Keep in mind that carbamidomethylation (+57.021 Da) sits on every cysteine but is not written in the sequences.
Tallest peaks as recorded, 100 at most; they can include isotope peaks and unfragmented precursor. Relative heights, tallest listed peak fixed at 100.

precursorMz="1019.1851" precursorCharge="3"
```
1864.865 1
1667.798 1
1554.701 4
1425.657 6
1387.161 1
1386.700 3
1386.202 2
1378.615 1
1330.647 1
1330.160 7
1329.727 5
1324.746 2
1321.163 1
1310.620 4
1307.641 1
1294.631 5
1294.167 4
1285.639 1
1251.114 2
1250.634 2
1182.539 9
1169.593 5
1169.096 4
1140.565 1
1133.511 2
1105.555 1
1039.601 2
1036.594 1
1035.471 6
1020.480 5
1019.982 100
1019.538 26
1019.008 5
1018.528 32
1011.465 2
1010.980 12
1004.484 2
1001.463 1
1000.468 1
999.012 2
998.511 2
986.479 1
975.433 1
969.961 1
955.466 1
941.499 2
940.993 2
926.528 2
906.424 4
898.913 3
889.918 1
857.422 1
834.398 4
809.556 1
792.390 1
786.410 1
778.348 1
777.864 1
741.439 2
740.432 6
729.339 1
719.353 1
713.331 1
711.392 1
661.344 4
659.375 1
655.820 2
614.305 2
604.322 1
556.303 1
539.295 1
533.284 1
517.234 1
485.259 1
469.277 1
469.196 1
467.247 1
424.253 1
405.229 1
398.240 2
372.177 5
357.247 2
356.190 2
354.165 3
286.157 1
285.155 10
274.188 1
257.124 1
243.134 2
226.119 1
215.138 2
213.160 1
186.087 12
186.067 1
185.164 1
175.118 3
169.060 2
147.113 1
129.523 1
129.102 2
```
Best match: GQVIASYGANVN(+0.98)GNRNDGIDISVPQGTPIK [0.95]
Mods: deamidation on N12
Elemental formula: C130H211N39O46
Calculated monoisotopic mass: 3054.5370 Da
Error: -1.2 ppm
Bonds covered: 15 of 29
Precursor neutral mass: 3054.533 Da
Explained peaks: 129.102 [y1-H2O] | 147.113 [y1] | 169.060 [b2-NH3] | 186.087 [b2] | 285.155 [b3] | 286.157 [b3 iso1] | 357.247 [y3] | 398.240 [b4] | 469.277 [b5] | 556.303 [b6] | 711.392 [y14-H2O 2+] | 740.432 [y7] | 741.439 [y7 iso1] | 926.528 [y9] | 940.993 [y18 2+] | 941.499 [y18 2+ iso1] | 998.511 [y19 2+] | 999.012 [y19 2+ iso1] | 1000.468 [b20-NH3 2+] | 1039.601 [y10] | 1140.565 [y22 2+] | 1169.096 [y23 2+] | 1169.593 [y23 2+ iso1] | 1250.634 [y24 2+] | 1285.639 [y25-NH3 2+] | 1321.163 [y26-NH3 2+] | 1324.746 [y13] | 1386.202 [y27 2+] | 1386.700 [y27 2+ iso1]

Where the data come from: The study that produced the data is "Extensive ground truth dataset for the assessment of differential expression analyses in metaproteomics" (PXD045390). Protease used: trypsin. Acquisition details: instrument Orbitrap Exploris 480, fragmentation HCD.